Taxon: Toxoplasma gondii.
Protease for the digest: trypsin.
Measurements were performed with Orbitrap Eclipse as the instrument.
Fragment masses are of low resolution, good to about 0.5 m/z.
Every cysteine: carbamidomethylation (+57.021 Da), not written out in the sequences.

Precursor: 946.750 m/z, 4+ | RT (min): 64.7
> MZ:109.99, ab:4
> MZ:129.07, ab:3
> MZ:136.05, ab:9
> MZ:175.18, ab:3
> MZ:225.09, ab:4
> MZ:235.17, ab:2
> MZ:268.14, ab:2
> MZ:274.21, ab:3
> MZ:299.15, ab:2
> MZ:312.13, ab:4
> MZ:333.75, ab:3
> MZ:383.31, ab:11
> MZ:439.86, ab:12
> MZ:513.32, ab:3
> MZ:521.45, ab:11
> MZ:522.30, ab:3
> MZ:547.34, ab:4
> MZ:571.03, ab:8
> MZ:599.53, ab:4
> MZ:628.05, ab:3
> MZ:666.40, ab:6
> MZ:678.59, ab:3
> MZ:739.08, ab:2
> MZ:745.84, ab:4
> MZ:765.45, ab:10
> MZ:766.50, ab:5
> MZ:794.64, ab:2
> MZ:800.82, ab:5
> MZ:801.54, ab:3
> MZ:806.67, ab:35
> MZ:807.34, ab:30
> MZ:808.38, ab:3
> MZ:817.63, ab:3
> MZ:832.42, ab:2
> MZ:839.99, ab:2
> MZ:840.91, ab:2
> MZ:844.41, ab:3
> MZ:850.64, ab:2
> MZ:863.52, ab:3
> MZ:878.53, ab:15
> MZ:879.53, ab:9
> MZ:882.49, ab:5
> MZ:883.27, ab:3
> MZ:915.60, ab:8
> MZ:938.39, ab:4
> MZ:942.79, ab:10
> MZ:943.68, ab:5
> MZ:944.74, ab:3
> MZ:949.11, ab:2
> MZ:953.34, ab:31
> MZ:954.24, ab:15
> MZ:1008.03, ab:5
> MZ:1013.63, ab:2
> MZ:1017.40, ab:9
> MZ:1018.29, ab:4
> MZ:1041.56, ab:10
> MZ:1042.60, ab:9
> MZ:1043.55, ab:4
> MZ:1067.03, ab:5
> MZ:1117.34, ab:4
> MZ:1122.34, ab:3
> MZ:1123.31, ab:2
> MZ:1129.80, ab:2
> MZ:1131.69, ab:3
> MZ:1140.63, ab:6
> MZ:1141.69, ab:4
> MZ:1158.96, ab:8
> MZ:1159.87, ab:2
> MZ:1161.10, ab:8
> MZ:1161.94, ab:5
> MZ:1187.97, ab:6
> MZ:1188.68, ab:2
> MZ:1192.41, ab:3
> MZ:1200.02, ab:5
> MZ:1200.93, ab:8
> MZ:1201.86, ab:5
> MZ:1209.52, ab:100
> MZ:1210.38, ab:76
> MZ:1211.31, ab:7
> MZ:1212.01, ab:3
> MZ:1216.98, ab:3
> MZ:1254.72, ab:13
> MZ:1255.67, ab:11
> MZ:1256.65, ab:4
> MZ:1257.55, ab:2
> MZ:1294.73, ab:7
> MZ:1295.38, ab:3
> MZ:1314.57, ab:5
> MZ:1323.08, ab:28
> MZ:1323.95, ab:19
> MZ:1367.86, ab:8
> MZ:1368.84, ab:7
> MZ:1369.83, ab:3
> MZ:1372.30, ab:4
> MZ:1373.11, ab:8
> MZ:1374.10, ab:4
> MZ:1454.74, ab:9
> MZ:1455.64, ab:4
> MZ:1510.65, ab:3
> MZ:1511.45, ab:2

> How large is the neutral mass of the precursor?
3782.971 Da, found by subtracting 1.00728 from the m/z and multiplying the difference by 4.

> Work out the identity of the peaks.
175.18 y1 +R
547.34 y4 +ESR
953.34 y17(2+)
1017.40 y18(2+) +K
1209.52 y22(2+)
806.67 y22(3+)
1323.08 y25(2+) +GGI
1372.30 y26(2+) +V
225.09 b2 +HS
312.13 b3 +S
666.40 b6 +PQE
765.45 b7 +V
383.31 b7(2+)
878.53 b8 +L
439.86 b8(2+)
1041.56 b9 +Y
521.45 b9(2+)
1140.63 b10 +V
1254.72 b12 +GG
1367.86 b13 +I
136.05 Y immonium
766.50 b7+i
879.53 b8+i
1141.69 b10+i
1255.67 b12+i
1368.84 b13+i

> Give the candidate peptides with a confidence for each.
HSSPQEVLYVGGIPSTVKPQQVHVLGPTVSDESRR (99%)